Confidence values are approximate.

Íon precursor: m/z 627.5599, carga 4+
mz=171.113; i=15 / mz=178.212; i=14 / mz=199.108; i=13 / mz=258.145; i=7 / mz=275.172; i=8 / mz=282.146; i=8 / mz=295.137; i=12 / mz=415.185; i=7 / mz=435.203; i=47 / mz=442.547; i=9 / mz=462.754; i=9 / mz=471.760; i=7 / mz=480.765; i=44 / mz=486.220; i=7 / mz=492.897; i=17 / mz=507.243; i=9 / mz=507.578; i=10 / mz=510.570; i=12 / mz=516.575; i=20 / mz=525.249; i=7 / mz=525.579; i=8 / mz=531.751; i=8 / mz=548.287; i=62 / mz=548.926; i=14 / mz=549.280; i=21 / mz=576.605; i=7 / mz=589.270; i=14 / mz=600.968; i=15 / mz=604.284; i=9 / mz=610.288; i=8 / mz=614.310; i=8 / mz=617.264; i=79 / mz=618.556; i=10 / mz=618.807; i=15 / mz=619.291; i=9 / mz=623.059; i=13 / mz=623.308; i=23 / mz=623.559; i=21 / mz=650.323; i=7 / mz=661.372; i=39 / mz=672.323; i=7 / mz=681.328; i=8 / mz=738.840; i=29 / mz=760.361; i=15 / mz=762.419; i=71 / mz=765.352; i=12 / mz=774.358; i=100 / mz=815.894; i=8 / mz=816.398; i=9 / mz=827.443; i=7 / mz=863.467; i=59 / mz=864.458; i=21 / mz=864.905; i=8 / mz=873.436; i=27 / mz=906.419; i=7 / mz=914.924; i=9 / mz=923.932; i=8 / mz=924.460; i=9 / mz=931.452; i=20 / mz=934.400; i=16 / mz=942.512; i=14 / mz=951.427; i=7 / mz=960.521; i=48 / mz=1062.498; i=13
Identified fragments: internal PT-CO (171.11), internal PT (199.11), y2-NH3 (258.15), y2 (275.17), internal PTTD (415.19), y3 (435.20), y8-H2O²⁺ (471.76), y8²⁺ (480.77), internal PTTDA (486.22), b12³⁺ (492.90), b13³⁺ (516.58), b8²⁺ (531.75), y4 (548.29), b14³⁺ (548.93), a4 (589.27), b4 (617.26), precursor-H2O⁴⁺ (623.06), precursor-NH3⁴⁺ (623.31), precursor-NH3⁴⁺ 13C (623.56), y5 (661.37), b11-H2O²⁺ (672.32), b11²⁺ (681.33), b12²⁺ (738.84), y6 (762.42), b13-H2O²⁺ (765.35), b13²⁺ (774.36), y7 (863.47), b16-H2O²⁺ (914.92), b16²⁺ (923.93), b7 (934.40), y8-H2O (942.51), y8 (960.52), b8 (1062.50)
Top hit: YRC(cam)HPGYKPTTDAPTTLIC(cam)QK - 99%
Modifications: carbamidomethylation on C3 and carbamidomethylation on C19 | Mass error: +0.3 ppm | Bond coverage: 12 of 20 | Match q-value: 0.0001 | Residues the ladder does not order: Y1-H4, P5-Y7, P9-T11, Q20-K21

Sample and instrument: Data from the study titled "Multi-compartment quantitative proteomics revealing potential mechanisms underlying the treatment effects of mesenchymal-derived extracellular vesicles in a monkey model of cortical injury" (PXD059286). Sample from Macaca mulatta. Experimental condition: material: depleted plasma; health: cortical injury of primary motor cortex; time: 14 days after injury (before second infusion). Digested with trypsin. Instrument and fragmentation method: Orbitrap Fusion Lumos, HCD.